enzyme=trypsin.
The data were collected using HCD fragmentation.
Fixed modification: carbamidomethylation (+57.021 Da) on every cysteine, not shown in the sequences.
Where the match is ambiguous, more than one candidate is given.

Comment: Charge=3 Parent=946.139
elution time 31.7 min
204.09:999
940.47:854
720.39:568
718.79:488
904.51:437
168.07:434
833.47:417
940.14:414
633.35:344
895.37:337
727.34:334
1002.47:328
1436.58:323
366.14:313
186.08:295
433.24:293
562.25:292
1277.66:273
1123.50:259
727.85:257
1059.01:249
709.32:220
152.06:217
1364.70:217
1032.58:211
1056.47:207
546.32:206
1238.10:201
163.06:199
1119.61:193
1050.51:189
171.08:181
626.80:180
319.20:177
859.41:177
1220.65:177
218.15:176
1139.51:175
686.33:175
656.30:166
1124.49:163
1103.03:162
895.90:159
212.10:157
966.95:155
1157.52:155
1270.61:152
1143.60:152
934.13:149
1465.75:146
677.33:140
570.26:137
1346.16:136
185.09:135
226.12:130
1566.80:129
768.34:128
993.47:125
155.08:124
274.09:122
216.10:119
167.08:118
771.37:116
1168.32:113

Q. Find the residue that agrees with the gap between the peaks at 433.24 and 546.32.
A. Gap of 113.08 observed, consistent with residue mass 113.08 for leucine or isoleucine (L/I).

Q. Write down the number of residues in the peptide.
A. Residue count: 29.

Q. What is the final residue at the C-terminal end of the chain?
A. Lysine (K)

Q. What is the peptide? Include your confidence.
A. ATGSTHTAPTMTLTTSGTSQALSSLNTAK
Confidence: near certain, 99%
Next best: none close

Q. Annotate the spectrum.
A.
218.15 → y2
319.20 → y3
433.24 → y4
546.32 → y5
633.35 → y6
720.39 → y7
833.47 → y8
904.51 → y9
1032.58 → y10
1119.61 → y11
1220.65 → y12
1277.66 → y13
1364.70 → y14
1465.75 → y15
1566.80 → y16
656.30 → b7
727.34 → b8
1056.47 → b11
1157.52 → b12
1270.61 → b13
686.33 → b14(2+)
859.41 → b18(2+)
966.95 → b20(2+)
1002.47 → b21(2+)
1059.01 → b22(2+)
155.08 → b2-H2O
212.10 → b3-H2O
709.32 → b8-H2O
1139.51 → b12-H2O
570.26 → b12-H2O(2+)
626.80 → b13-H2O(2+)
677.33 → b14-H2O(2+)
727.85 → b15-H2O(2+)
771.37 → b16-H2O(2+)
993.47 → b21-H2O(2+)
1050.51 → b22-NH3(2+)
940.14 → parent-H2O(3+)
940.47 → parent-NH3(3+)
216.10 → int SQ

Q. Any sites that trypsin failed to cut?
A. Zero.

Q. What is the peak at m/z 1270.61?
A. The ion b13 gives the peak at m/z 1270.61; it corresponds to the first 13 residues (ATGSTHTAPTMTL), charge 1+.

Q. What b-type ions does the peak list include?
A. b7, b8, b11, b12, b13, b14, b18, b20, b21 and b22.

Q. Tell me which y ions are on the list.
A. y2, y3, y4, y5, y6, y7, y8, y9, y10, y11, y12, y13, y14, y15 and y16.